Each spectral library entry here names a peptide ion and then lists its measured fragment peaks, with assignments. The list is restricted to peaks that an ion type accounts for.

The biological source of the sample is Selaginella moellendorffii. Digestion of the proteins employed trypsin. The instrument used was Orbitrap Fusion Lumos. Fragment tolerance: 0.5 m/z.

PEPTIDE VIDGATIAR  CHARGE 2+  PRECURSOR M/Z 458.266
185.21(10) "a_2"
213.09(12) "b_2"
229.24(7) "y_2-NH3"
328.22(5) "b_3"
443.52(7) "y_4-NH3"
449.59(55) "precursor-H2O 2+"
588.49(11) "y_6"
670.53(4) "b_7"
703.54(100) "y_7"
704.54(37) "y_7 isotope"
Match confidence: 0.98